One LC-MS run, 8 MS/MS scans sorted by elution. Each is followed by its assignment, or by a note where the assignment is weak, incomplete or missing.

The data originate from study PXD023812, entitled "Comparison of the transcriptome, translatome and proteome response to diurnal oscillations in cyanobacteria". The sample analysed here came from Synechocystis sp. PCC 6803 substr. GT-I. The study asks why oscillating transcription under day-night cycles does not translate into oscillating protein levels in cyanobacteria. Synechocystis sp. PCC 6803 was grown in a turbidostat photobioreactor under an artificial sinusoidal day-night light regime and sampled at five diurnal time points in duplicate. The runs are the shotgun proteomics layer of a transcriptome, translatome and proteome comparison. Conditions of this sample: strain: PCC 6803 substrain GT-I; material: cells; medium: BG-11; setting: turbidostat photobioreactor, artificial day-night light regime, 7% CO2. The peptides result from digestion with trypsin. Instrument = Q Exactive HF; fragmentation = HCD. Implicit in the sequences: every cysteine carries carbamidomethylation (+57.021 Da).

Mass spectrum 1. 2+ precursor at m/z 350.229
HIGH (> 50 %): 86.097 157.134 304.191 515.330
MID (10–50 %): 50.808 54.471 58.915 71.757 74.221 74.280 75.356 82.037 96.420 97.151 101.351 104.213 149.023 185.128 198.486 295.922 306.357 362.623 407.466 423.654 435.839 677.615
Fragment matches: 515.330 is y5 | 185.128 is b2 +AI | 157.134 is a2 | 86.097 is imm L/I
What it could be:
- AIAVLGR (confidence 60%)
Neutral mass: 698.443 Da

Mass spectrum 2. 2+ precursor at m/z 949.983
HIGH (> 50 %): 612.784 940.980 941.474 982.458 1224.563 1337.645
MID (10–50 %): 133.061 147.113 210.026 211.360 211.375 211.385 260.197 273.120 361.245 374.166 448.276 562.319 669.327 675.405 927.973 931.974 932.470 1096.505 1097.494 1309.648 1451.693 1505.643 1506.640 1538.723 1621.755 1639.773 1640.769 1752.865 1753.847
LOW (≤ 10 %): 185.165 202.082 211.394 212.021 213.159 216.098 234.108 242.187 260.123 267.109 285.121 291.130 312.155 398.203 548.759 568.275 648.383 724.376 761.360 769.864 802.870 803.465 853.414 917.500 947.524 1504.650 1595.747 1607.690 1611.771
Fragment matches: 147.113 is y1 +K | 260.197 is y2 +I | 361.245 is y3 +T | 448.276 is y4 +S | 562.319 is y5 +N | 675.405 is y6 +L | 803.465 is y7 +Q | 917.500 is y8 +N | 312.155 is b3 +[Gln->pyro-Glu]-QVT | 568.275 is b5 +QQ | 724.376 is b6 +R | 853.414 is b7 +E | 982.458 is b8 +E | 1096.505 is b9 +N | 548.759 is b9(2+) | 1224.563 is b10 +Q | 612.784 is b10(2+) | 1337.645 is b11 +L | 669.327 is b11(2+) | 1451.693 is b12 +N | 1538.723 is b13 +S | 769.864 is b13(2+) | 1639.773 is b14 +T | 1752.865 is b15 +I | 242.187 is y2-H2O | 761.360 is b13-NH3(2+) | 1621.755 is b14-H2O | 1309.648 is a11 | 1611.771 is a14 | 940.980 is precursor-H2O(2+) | 941.474 is precursor-NH3(2+) | 202.082 is NS internal | 1640.769 is b14+i
What it could be:
- [Gln->pyro-Glu]-QVTQQREENQLNSTIK (confidence 99%)
Chemical formula: C78H131N25O30 | Monoisotopic mass: 1897.9494 Da | Neutral mass: 1897.951 Da | Stretches of unproven order: Q1-T3

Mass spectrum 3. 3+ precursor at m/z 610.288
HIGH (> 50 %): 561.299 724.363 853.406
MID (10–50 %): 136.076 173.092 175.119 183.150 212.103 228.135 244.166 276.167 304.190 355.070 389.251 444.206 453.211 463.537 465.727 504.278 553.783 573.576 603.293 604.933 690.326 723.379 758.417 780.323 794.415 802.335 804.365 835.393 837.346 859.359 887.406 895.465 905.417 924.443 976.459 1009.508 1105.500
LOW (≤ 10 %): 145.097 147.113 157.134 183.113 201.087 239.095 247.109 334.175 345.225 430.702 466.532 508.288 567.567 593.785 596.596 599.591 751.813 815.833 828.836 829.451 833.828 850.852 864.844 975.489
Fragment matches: 175.119 is y1 +R | 276.167 is y2 +T | 389.251 is y3 +L | 504.278 is y4 +D | 561.299 is y5 +G | 724.363 is y6 +Y | 853.406 is y7 +E | 924.443 is y8 +A | 603.293 is b5 | 690.326 is b6 +S | 804.365 is b7 +N | 905.417 is b8 +T | 453.211 is b8(2+) | 976.459 is b9 +A | 1105.500 is b10 +E | 835.393 is y7-H2O | 887.406 is b8-H2O | 444.206 is b8-H2O(2+) | 145.097 is TA-CO internal | 173.092 is TA internal | 201.087 is AE internal | 136.076 is imm Y
What it could be:
- MRDSISNTAEYGDLTR (confidence 99%)
Chemical formula: C74H121N23O29S | Monoisotopic mass: 1827.8421 Da | Neutral mass: 1827.842 Da | Stretches of unproven order: M1-I5

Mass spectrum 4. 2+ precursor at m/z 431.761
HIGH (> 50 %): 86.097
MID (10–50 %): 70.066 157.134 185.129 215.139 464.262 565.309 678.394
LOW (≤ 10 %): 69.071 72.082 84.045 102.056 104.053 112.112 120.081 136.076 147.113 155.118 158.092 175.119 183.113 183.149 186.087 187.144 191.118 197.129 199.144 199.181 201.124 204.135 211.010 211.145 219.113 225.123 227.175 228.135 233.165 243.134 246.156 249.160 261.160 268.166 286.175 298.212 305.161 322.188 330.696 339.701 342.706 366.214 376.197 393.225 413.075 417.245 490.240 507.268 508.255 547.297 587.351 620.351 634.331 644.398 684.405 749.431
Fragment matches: 175.119 is y1 +R | 322.188 is y2 +F | 393.225 is y3 +A | 464.262 is y4 +A | 565.309 is y5 +T | 678.394 is y6 +I | 339.701 is y6(2+) | 749.431 is y7 +A | 185.129 is b2 +LA | 298.212 is b3 +I | 158.092 is y1-NH3 | 305.161 is y2-NH3 | 376.197 is y3-NH3 | 547.297 is y5-H2O | 330.696 is y6-H2O(2+) | 366.214 is y7-H2O(2+) | 157.134 is a2 | 187.144 is IT-CO internal | 191.118 is AF-CO internal | 197.129 is IT-H2O internal | 215.139 is IT internal | 219.113 is AF internal | 268.166 is AIT-H2O internal | 286.175 is AIT internal | 86.097 is imm L/I | 120.081 is imm F
What it could be:
- LAITAAFR (confidence 99%)
Chemical formula: C40H67N11O10 | Monoisotopic mass: 861.5072 Da | Neutral mass: 861.507 Da | Stretches of unproven order: none

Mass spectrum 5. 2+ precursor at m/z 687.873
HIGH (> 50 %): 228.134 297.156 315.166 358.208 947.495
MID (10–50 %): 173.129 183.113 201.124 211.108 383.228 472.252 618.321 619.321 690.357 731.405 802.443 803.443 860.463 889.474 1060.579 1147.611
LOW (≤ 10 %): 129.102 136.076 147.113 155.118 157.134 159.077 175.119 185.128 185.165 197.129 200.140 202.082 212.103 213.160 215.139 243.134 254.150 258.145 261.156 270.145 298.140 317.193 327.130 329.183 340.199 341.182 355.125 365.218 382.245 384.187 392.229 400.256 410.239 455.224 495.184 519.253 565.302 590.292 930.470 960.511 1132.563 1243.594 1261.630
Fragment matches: 147.113 is y1 +K | 261.156 is y2 +N | 358.208 is y3 +P | 472.252 is y4 +N | 619.321 is y5 +F | 690.357 is y6 +A | 803.443 is y7 +L | 860.463 is y8 +G | 947.495 is y9 +S | 1060.579 is y10 +I | 1147.611 is y11 +S | 228.134 is b2 +LN | 315.166 is b3 +S | 129.102 is y1-H2O | 340.199 is y3-H2O | 341.182 is y3-NH3 | 455.224 is y4-NH3 | 930.470 is y9-NH3 | 565.302 is y11-H2O(2+) | 211.108 is b2-NH3 | 297.156 is b3-H2O | 298.140 is b3-NH3 | 410.239 is b4-H2O | 200.140 is a2 | 157.134 is LA-CO internal | 173.129 is SI-CO internal | 183.113 is SI-H2O internal | 185.128 is LA internal | 201.124 is SI internal | 202.082 is NS internal | 212.103 is NP internal | 258.145 is ISG internal | 329.183 is SGLA internal
What it could be:
- LNSISGLAFNPNK (confidence 99%)
Chemical formula: C61H99N17O19 | Monoisotopic mass: 1373.7303 Da | Neutral mass: 1373.731 Da | Stretches of unproven order: L1-N2

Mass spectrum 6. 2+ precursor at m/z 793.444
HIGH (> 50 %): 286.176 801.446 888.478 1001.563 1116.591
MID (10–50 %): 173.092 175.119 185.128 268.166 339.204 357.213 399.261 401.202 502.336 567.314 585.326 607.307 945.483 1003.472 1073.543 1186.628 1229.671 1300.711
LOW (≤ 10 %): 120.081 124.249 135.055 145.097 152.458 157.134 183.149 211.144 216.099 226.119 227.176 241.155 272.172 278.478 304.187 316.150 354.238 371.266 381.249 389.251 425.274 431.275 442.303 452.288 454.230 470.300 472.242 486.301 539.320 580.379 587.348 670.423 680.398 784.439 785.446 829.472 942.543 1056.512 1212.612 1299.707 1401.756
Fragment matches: 175.119 is y1 +R | 389.251 is y3 +TL | 502.336 is y4 +I | 801.446 is y7 +PSD | 888.478 is y8 +S | 1001.563 is y9 +L | 1116.591 is y10 +D | 1229.671 is y11 +L | 1300.711 is y12 +A | 1401.756 is y13 +T | 185.128 is b2 +LA | 286.176 is b3 +T | 357.213 is b4 +A | 470.300 is b5 +L | 585.326 is b6 +D | 785.446 is b8 +LS | 268.166 is b3-H2O | 339.204 is b4-H2O | 452.288 is b5-H2O | 567.314 is b6-H2O | 680.398 is b7-H2O | 157.134 is a2 | 442.303 is a5 | 784.439 is precursor-H2O(2+) | 145.097 is AT-CO internal | 173.092 is AT internal | 316.150 is DLS internal | 401.202 is TALD internal
What it could be:
- LATALDLSPSDITLR (confidence 99%)
Chemical formula: C69H120N18O24 | Monoisotopic mass: 1584.8723 Da | Neutral mass: 1584.873 Da | Stretches of unproven order: L1-A2, P9-D11, T13-L14

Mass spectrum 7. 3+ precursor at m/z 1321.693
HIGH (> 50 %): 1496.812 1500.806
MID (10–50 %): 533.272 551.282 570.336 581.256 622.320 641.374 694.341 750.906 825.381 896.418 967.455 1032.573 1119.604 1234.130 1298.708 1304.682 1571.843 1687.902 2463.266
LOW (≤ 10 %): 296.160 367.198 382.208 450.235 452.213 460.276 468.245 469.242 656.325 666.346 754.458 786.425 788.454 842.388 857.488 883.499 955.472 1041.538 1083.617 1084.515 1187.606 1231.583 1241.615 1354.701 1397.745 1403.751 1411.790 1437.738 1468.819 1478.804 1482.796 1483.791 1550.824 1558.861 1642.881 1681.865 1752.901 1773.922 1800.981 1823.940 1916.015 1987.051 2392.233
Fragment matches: 460.276 is y4 | 788.454 is y7 +SQL | 1032.573 is y9 +PF | 1119.604 is y10 +S | 1304.682 is y12 +GQ | 1403.751 is y13 +V | 1500.806 is y14 +P | 750.906 is y14(2+) | 1571.843 is y15 +A | 786.425 is y15(2+) | 1642.881 is y16 +A | 1773.922 is y17 +M | 1234.130 is y23(2+) | 296.160 is b3 +[Gln->pyro-Glu]-QLA | 367.198 is b4 +A | 468.245 is b5 +T | 1187.606 is b12 | 1397.745 is b14 +PL | 1496.812 is b15 +V | 2392.233 is b23 | 2463.266 is b24 +A | 1482.796 is y14-H2O | 1483.791 is y14-NH3 | 450.235 is b5-H2O | 551.282 is b6-H2O | 622.320 is b7-H2O | 1478.804 is b15-H2O | 1800.981 is b18-H2O | 1468.819 is a15 | 382.208 is PVGQ internal | 452.213 is PPQE internal | 469.242 is PVGQS internal | 581.256 is PPQEE internal | 694.341 is PPQEEL internal
What it could be:
- [Gln->pyro-Glu]-QLAATTAPVVDHPLVPPQEELMAAPVGQSPFSQLAEIK (confidence 90%)
Chemical formula: C179H284N44O55S | Monoisotopic mass: 3962.0499 Da | Neutral mass: 3962.057 Da | Stretches of unproven order: Q1-A3, T6-H12, P13-L14, P16-L21, G27-Q28, P30-F31, S32-L34, A35-K38

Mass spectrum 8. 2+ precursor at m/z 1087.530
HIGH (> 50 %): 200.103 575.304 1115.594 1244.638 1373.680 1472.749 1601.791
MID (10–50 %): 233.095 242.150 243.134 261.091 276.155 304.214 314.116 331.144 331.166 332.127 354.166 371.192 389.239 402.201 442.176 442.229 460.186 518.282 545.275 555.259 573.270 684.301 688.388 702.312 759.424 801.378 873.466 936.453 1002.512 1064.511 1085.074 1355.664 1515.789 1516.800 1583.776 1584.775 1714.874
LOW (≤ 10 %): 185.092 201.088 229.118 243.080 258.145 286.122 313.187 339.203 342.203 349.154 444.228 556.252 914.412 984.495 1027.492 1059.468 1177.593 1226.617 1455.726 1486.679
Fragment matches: 276.155 is y2 +EK | 389.239 is y3 +L | 518.282 is y4 +E | 575.304 is y5 +G | 688.388 is y6 +I | 759.424 is y7 +A | 873.466 is y8 +N | 1002.512 is y9 +E | 1115.594 is y10 +L | 1244.638 is y11 +E | 1373.680 is y12 +E | 1472.749 is y13 +V | 1601.791 is y14 +E | 1714.874 is y15 +L | 261.091 is b2 +EM | 332.127 is b3 +A | 460.186 is b4 +Q | 573.270 is b5 +L | 702.312 is b6 +E | 801.378 is b7 +V | 1059.468 is b9 +EE | 1486.679 is b13 | 258.145 is y2-H2O | 984.495 is y9-H2O | 1226.617 is y11-H2O | 1355.664 is y12-H2O | 1455.726 is y13-NH3 | 1583.776 is y14-H2O | 1584.775 is y14-NH3 | 243.080 is b2-H2O | 314.116 is b3-H2O | 442.176 is b4-H2O | 555.259 is b5-H2O | 684.301 is b6-H2O | 233.095 is a2 | 545.275 is a5 | 200.103 is AQ internal | 229.118 is EV internal | 242.150 is QL internal | 243.134 is LE internal | 313.187 is AQL internal | 331.144 is MAQ internal | 342.203 is LEV internal | 371.192 is QLE internal | 442.229 is AQLE internal | 444.228 is MAQL internal
What it could be:
- EMAQLEVEELENAIGELEK (confidence 99%)
Chemical formula: C92H152N22O36S | Monoisotopic mass: 2173.0460 Da | Neutral mass: 2173.045 Da | Stretches of unproven order: E1-M2, E18-K19